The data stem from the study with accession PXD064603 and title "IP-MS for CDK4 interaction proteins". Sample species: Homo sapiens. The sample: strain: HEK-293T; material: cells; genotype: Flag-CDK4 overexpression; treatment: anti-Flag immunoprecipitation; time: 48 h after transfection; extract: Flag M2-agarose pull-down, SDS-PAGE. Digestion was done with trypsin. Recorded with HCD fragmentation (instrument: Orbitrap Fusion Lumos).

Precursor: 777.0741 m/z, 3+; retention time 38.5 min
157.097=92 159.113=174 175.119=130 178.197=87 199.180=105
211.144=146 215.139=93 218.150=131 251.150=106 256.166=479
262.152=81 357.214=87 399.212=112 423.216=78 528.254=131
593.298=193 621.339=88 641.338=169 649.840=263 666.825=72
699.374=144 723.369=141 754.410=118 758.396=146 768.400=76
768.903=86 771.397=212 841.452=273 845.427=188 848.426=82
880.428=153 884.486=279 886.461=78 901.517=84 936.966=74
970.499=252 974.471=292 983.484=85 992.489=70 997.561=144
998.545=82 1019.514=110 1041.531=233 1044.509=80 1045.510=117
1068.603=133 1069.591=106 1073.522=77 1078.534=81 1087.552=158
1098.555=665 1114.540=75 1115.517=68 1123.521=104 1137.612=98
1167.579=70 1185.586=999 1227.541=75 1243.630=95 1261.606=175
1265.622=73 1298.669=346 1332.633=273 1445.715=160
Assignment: KIDGQQTIIAC(pam)IESHQFQAK
Conf.: 90%
Intensity explained: 29%; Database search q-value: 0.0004; Organism: Homo sapiens; Neutral mass: 2328.200 Da; Order taken from the database: K1-I2, G4-T7, Q16-F17, A19-K20
Peak assignments:
218.150 → y2
621.339 → y5
758.396 → y6
845.427 → y7
423.216 → y7 2+
974.471 → y8
1087.552 → y9
1261.606 → y10
1332.633 → y11
666.825 → y11 2+
1445.715 → y12
723.369 → y12 2+
1044.509 → y18 2+
357.214 → b3
771.397 → b7
884.486 → b8
997.561 → b9
1068.603 → b10
992.489 → b17 2+
983.484 → b17-H2O 2+